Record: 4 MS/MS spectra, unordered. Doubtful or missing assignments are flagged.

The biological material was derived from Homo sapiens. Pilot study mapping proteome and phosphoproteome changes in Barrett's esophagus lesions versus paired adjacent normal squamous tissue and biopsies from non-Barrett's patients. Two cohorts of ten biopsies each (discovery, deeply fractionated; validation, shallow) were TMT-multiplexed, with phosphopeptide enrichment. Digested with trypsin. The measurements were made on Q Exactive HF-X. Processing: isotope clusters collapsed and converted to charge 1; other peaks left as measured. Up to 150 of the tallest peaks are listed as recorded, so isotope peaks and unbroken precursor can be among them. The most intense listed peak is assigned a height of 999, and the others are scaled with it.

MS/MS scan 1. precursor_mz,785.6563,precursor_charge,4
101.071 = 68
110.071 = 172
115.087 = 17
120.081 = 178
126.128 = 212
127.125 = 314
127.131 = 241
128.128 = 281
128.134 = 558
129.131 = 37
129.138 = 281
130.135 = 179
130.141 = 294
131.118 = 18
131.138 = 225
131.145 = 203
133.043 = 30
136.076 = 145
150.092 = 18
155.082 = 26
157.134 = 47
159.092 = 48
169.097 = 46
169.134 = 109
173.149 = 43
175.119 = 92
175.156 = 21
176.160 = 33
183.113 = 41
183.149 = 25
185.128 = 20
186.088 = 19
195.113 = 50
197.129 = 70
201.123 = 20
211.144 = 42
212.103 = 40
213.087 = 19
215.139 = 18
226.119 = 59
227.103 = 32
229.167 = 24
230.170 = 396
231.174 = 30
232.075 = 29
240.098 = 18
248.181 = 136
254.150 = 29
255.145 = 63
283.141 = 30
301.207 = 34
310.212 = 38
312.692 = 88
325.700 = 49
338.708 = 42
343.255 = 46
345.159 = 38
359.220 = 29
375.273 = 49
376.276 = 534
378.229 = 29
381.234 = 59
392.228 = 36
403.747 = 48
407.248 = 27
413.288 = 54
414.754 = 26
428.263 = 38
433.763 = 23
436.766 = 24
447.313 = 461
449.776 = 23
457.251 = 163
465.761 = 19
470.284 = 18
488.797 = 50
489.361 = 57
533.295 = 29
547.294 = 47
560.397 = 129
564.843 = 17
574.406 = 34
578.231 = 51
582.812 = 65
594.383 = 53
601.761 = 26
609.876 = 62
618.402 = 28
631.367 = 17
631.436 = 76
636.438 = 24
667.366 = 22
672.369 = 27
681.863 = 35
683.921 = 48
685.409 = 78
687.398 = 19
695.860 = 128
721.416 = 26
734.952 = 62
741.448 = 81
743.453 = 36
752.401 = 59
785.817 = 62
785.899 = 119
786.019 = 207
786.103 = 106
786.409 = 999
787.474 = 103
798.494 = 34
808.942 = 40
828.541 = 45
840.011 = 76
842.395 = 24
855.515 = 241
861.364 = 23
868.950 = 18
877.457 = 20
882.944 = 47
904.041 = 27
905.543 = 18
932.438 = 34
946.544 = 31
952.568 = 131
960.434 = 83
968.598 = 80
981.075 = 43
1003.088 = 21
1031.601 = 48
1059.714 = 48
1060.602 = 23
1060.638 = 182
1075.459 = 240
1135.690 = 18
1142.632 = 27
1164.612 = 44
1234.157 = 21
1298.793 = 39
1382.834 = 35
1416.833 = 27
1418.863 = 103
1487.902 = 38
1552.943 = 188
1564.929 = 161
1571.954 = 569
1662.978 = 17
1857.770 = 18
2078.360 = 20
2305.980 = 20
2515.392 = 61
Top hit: unassigned

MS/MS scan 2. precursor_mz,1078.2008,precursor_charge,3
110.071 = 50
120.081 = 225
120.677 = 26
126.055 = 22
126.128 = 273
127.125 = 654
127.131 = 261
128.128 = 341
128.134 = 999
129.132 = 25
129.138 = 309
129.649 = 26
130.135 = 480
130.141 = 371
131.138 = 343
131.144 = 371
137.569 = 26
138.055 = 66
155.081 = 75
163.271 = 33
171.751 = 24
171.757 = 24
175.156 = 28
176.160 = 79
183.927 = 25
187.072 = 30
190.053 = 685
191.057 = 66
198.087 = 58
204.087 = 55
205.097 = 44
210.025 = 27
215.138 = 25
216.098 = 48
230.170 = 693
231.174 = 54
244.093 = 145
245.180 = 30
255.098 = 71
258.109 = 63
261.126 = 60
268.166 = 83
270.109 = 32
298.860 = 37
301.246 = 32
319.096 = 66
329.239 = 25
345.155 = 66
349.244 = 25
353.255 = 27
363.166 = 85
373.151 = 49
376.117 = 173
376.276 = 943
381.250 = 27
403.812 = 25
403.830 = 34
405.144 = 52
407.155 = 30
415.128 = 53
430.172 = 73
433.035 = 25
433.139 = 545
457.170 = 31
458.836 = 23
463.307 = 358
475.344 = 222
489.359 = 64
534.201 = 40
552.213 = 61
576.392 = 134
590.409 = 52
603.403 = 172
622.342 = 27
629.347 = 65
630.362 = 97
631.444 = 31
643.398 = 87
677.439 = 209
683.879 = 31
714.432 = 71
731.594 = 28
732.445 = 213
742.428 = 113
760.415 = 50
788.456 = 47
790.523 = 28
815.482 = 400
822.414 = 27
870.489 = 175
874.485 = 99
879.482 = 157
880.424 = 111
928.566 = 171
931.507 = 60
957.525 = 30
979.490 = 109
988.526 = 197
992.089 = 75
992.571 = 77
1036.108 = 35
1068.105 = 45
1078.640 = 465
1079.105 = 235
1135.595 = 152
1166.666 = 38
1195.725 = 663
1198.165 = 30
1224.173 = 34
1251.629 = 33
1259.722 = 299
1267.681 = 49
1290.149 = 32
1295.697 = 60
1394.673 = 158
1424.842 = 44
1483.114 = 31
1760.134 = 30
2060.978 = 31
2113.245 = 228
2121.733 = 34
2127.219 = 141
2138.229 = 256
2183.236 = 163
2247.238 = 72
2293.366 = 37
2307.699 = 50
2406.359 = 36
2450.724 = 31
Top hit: (+42.01)-M(+15.99)EGGFGSDFGGSGSGK(+229.16)LDPGLIM(+15.99)EQVK(+229.16)
Estimated probability: 0.90
Close rivals: none found
Precursor error: -0.9 ppm | Share of listed intensity explained: 65% | Cleavages seen: 12 of 26 | Protein's organism: Homo sapiens | Stretches of unproven order: F5-F9, G10-D18, P19-L21
Peak annotations: 128.134 = reporter, 376.276 = y1, 230.170 = cleaved tag, 190.053 = b1, 1195.725 = y9-CH4SO, 127.125 = reporter, 433.139 = b4, 130.135 = reporter, 815.482 = y5-CH4SO, 130.141 = reporter, 131.144 = reporter, 131.138 = reporter, 128.128 = reporter, 129.138 = reporter, 1259.722 = y9, 126.128 = reporter, 127.131 = reporter, 120.081 = imm. F, 475.344 = y2, 732.445 = y4, 376.117 = b3, 603.403 = y3, 928.566 = y6-CH4SO, 2183.236 = y18-CH4SO, 879.482 = y5, 244.093 = int EGG, 630.362 = y9(2+), 643.398 = int GK(+229.16)LD, 268.166 = int PGL, 992.571 = y6, 2247.238 = y18, 714.432 = y4-H2O, 255.098 = b2-CH4SO, 191.057 = b1 M+1, 319.096 = b2, 231.174 = cleaved tag M+1, 415.128 = b4-H2O, 405.144 = a4, 270.109 = int DPG, 407.155 = int FGSD, 381.250 = int PGLI, 129.132 = reporter

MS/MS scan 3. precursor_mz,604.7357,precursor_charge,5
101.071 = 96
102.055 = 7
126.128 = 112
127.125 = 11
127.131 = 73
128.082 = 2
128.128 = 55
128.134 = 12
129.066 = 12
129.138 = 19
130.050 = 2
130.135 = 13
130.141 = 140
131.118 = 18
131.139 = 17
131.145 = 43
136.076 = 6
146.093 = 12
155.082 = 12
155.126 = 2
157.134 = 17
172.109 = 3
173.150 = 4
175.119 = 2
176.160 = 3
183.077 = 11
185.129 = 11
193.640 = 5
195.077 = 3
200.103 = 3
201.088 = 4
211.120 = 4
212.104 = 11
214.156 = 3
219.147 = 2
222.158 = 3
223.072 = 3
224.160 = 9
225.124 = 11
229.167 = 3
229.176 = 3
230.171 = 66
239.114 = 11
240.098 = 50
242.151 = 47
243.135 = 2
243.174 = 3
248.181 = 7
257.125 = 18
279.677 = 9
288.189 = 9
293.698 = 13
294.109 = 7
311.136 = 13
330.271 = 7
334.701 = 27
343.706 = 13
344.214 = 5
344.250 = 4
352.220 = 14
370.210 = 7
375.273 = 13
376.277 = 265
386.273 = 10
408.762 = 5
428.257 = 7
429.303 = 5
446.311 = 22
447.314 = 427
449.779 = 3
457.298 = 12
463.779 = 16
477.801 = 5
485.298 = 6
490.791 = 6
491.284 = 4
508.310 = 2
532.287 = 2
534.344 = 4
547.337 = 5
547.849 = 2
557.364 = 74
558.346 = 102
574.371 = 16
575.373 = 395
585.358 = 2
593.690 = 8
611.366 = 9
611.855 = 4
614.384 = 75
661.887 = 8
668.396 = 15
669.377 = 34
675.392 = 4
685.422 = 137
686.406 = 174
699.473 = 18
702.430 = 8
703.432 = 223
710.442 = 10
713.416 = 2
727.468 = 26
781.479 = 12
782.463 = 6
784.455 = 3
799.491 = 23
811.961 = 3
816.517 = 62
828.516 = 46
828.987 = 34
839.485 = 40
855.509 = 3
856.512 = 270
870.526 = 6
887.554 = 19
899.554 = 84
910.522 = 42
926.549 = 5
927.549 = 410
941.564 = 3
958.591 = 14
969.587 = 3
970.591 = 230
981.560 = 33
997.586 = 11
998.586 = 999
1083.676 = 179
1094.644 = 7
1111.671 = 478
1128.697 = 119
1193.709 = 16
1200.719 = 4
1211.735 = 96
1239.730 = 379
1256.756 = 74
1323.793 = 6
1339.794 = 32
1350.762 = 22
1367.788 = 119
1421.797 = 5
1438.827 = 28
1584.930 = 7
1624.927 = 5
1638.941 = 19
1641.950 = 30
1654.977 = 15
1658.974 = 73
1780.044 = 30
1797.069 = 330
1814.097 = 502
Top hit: (+229.16)-EQQQREQAK(+229.16)QEYQAQK(+42.01)AAK(+229.16)
Estimated probability: 0.60
Close rivals: anything else, 0.40
Peak annotations: 998.586 = y7-NH3, 447.314 = y2, 376.277 = y1, 686.406 = int EQAK(+229.16), 130.141 = reporter, 685.422 = int QAK(+229.16)Q, 126.128 = reporter, 101.071 = imm. Q, 557.364 = int QAK(+229.16), 127.131 = reporter, 230.171 = cleaved tag, 816.517 = y5, 128.128 = reporter, 131.145 = reporter, 799.491 = y5-NH3, 129.138 = reporter, 887.554 = y6, 131.139 = reporter, 130.135 = reporter, 128.134 = reporter, 127.125 = reporter, 224.160 = y2(2+), 370.210 = int AQK(+42.01), 102.055 = imm. E, 870.526 = y6-NH3, 136.076 = imm. Y, 429.303 = y2-H2O, 408.762 = y5(2+), 508.310 = y7(2+)

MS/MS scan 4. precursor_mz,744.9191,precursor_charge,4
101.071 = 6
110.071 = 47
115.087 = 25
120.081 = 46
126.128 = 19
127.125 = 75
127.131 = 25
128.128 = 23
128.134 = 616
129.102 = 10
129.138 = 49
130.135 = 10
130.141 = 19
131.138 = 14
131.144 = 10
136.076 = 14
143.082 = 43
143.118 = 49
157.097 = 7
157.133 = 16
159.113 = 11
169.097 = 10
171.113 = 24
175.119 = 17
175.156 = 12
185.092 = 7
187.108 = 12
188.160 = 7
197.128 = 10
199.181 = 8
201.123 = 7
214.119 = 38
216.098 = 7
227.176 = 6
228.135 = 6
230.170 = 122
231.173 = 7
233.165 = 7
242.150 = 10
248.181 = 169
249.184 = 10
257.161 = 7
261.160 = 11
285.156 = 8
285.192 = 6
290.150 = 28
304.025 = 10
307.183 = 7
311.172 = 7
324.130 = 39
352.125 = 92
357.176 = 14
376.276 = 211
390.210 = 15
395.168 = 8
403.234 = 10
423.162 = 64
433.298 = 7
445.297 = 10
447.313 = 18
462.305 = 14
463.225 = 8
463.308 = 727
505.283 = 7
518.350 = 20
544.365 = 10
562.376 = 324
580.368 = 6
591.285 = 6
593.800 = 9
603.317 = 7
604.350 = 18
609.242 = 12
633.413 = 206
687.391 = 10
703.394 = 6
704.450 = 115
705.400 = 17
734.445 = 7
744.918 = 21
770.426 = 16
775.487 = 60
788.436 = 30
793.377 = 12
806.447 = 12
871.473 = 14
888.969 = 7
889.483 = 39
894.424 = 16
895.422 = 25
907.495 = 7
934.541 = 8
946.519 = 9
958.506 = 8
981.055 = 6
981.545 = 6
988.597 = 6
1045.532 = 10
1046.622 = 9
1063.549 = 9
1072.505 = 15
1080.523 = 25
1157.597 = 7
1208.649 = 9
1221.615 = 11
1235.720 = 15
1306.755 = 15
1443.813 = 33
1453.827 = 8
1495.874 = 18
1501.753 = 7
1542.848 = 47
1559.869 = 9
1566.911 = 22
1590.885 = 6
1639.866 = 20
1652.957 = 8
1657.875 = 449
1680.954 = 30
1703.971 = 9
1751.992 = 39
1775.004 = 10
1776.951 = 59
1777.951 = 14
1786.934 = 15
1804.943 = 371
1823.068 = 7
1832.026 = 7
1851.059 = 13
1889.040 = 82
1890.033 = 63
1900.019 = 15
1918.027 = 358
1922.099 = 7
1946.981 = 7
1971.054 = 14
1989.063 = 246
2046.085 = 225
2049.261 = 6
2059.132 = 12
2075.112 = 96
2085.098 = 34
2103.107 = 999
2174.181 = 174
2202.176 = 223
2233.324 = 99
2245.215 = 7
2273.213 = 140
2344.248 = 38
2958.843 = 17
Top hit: no peptide assigned